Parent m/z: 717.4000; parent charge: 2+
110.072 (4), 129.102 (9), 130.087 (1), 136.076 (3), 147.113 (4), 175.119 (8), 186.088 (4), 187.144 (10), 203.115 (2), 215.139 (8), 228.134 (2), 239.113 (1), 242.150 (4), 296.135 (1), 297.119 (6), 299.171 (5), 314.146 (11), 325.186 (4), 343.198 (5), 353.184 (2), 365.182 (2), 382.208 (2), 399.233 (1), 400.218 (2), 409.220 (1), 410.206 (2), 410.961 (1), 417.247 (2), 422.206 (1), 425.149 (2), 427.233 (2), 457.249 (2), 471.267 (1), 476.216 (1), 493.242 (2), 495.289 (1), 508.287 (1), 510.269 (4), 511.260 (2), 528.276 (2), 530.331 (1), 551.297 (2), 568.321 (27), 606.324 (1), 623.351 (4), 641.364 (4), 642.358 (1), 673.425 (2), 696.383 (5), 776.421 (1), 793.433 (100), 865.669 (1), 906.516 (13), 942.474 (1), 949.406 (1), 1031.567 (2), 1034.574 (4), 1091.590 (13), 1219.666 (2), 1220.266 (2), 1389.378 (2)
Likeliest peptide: TLQGQLPGAPPAQR, probability 99%
Mods: none
Elemental formula: C62H104N20O19
Monoisotopic mass: 1432.7787 Da
Precursor error: +4.7 ppm
Bond coverage: 9 of 13
From protein: Phosphatidylinositol polyphosphate 5-phosphatase type IV (INPP5E, Q9NRR6)
Protein's organism: Homo sapiens
Neutral mass: 1432.785 Da
Matched peaks:
m/z 793.433: y8
m/z 568.321: y5
m/z 1091.590: y11
m/z 906.516: y9
m/z 314.146: internal QGQ
m/z 187.144: a2
m/z 215.139: b2
m/z 175.119: y1
m/z 696.383: y7
m/z 299.171: internal LQG
m/z 343.198: b3
m/z 510.269: b5-H2O
m/z 186.088: internal QG
m/z 1034.574: y10
m/z 623.351: b6-H2O
m/z 325.186: b3-H2O
m/z 641.364: b6
m/z 242.150: internal LQ
m/z 528.276: b5
m/z 1219.666: y12
m/z 427.233: internal LQGQ
m/z 382.208: b4-H2O
m/z 551.297: y5-NH3
m/z 400.218: b4
m/z 471.267: y4

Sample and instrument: The sample was prepared from Homo sapiens. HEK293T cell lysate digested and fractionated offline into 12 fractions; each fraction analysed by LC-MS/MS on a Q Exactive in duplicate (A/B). Conditions of this sample: strain: HEK293T; material: cells; method: Q Exactive, data-dependent MS/MS. The proteins underwent trypsin digestion. Fragmentation | HCD.